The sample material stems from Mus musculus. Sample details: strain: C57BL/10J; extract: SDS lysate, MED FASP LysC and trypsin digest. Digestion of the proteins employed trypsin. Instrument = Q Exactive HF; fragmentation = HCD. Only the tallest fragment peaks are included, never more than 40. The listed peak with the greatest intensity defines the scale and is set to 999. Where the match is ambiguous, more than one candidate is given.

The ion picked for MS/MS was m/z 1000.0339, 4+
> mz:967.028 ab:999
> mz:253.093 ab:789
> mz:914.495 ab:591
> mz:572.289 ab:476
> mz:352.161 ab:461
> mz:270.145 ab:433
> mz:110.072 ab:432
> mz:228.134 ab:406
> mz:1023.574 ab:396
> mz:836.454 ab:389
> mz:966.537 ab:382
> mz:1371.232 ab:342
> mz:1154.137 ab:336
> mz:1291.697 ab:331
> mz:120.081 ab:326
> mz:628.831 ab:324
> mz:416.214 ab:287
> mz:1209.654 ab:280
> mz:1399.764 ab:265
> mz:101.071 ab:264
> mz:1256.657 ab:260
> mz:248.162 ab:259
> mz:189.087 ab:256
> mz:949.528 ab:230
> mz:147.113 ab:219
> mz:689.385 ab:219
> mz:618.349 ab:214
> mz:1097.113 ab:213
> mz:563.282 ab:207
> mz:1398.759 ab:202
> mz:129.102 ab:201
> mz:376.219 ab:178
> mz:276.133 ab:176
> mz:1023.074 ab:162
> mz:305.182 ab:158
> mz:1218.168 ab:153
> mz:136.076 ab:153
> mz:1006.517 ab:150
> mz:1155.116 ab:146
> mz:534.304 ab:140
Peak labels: {"147.113": "y1 +K", "248.162": "y2 +T", "618.349": "y6", "689.385": "y7 +A", "836.454": "y8 +F", "949.528": "y9 +I", "1209.654": "y23(2+)", "1371.232": "y26(2+) +PPE", "914.495": "y26(3+)", "253.093": "b2 +DH", "352.161": "b3 +V", "1006.517": "b8", "572.289": "b9(2+) +H", "1256.657": "b10 +L", "628.831": "b10(2+)", "129.102": "y1-H2O", "563.282": "b9-H2O(2+)", "228.134": "internal-AGV", "276.133": "internal-FAG", "101.071": "Imm-Q", "110.072": "Imm-H", "120.081": "Imm-F", "136.076": "Imm-Y"}
Match: DHVYLQLHHLPPEQLATRLPGISETAMIFAGVDVTK (probable)
Backbone bonds with an ion: 12 of 35
From protein: Succinate dehydrogenase [ubiquinone] flavoprotein subunit, mitochondrial (Sdha, Q8K2B3)
Measured neutral mass: 3996.106 Da
Order not fixed by the main ion series: D1-H2, Y4-H8, P11-E13, Q14-M27, G31-V34